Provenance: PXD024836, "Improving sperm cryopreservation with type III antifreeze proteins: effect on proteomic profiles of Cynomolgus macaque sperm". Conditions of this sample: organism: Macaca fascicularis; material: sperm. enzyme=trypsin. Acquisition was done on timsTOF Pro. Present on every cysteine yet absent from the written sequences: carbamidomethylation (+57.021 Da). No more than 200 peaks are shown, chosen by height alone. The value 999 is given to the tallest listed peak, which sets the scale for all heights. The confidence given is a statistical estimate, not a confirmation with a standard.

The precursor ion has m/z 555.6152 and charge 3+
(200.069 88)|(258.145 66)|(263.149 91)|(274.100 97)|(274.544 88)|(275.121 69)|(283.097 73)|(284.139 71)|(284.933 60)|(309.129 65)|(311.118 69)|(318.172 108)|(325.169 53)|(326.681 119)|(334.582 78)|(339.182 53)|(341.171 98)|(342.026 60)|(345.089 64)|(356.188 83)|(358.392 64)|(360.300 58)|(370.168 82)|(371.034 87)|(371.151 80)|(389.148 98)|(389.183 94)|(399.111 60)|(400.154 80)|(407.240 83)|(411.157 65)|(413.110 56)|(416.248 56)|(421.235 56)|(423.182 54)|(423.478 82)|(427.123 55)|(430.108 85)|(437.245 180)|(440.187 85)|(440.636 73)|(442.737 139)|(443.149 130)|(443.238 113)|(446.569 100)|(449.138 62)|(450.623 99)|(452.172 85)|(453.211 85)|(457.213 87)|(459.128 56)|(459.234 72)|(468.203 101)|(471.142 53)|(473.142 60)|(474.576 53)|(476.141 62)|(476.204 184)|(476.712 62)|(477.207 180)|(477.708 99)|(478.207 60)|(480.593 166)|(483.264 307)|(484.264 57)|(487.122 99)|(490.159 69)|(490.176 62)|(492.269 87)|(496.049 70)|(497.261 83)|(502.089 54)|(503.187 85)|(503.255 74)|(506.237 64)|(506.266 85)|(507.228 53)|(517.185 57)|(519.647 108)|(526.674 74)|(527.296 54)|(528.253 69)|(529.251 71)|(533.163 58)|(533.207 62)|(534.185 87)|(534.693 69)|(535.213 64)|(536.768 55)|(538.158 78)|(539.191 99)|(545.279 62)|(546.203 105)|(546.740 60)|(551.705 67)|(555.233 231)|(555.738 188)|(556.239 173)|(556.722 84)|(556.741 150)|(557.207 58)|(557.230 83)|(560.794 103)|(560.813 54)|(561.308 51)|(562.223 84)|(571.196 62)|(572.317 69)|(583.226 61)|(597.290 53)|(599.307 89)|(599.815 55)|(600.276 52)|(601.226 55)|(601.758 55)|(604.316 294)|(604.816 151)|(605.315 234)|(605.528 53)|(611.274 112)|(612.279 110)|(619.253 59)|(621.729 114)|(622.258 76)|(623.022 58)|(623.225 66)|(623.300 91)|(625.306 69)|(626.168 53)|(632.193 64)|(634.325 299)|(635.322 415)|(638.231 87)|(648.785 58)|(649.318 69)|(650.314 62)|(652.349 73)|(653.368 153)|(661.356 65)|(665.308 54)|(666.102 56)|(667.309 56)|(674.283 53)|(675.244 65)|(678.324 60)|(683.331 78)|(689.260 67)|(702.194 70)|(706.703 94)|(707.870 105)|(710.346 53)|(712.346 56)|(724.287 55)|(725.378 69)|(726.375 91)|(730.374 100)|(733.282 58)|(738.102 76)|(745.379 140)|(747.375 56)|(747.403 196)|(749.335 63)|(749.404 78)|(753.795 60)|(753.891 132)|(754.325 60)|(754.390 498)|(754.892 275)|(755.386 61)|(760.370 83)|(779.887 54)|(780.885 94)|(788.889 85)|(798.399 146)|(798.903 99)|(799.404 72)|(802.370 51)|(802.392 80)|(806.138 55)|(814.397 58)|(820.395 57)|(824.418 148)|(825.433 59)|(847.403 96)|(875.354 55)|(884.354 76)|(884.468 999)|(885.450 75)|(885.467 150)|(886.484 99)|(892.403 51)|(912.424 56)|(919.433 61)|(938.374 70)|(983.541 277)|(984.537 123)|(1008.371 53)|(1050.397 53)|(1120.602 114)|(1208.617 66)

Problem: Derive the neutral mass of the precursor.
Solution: It is 1663.824 Da, since (m/z − 1.00728) × 3 gives that value.

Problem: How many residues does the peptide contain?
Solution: The peptide has 15 residues.

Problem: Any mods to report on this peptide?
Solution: No reportable modification.

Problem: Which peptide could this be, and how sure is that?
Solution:
  ASGELSHVHIQSMLR, 0.99

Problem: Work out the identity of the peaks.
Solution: y4 at 506.266 | y5 at 634.325 | y6 at 747.403 | y7 at 884.468 | y7 2+ at 442.737 | y8 at 983.541 | y8 2+ at 492.269 | y9 at 1120.602 | y9 2+ at 560.794 | y10 2+ at 604.316 | y12 2+ at 725.378 | y13 2+ at 753.891 | y6-NH3 at 730.374 | y8-H2O 2+ at 483.264 | y11-NH3 2+ at 652.349 | y13-NH3 2+ at 745.379 | y14-NH3 2+ at 788.889 | int. SGE at 274.100 | int. LSHV at 437.245 | y7 2+ isotope at 443.238 | y10 2+ isotope at 604.816 | y7 isotope at 885.467 | y8 isotope at 984.537

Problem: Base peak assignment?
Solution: For m/z 884.468, the assignment is y7: the last 7 residues (HIQSMLR), charge 1+.

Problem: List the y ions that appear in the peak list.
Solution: y4, y5, y6, y7, y8, y9, y10, y12 and y13.

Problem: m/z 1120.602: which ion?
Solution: m/z 1120.602 = y9; the last 9 residues (HVHIQSMLR), charge 1+.